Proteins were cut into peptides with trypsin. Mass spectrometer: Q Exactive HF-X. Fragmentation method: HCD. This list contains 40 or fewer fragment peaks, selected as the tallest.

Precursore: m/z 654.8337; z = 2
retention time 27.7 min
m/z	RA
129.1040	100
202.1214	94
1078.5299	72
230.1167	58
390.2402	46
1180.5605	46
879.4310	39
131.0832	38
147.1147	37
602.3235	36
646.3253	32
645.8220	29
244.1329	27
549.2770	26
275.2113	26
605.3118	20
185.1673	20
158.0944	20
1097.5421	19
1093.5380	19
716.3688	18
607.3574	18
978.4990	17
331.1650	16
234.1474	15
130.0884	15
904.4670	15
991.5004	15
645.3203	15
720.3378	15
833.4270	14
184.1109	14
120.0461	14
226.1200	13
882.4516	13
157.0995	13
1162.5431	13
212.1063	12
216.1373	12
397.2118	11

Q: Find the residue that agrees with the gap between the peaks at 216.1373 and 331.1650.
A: A residue mass of 115.0269, that of aspartate (D), matches the observed gap of 115.0277.

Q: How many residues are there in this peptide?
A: The peptide has 12 residues.

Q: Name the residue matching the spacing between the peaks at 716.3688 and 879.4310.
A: A residue mass of 163.0633, that of tyrosine (Y), matches the observed gap of 163.0622.

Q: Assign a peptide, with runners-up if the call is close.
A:
* KSDVYNPDGSVK: 99%

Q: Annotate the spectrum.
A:
ion	m/z
y1-18	129.1040
y1-17	130.0884
y1	147.1147
b2	216.1373
internal-GSV-18	226.1200
internal-GSV	244.1329
b3	331.1650
y4	390.2402
y6	602.3235
precursor-18^2+	645.8220
precursor-17^2+	646.3253
y7	716.3688
y8	879.4310
y9	978.4990
y10	1093.5380
b11	1162.5431
y11	1180.5605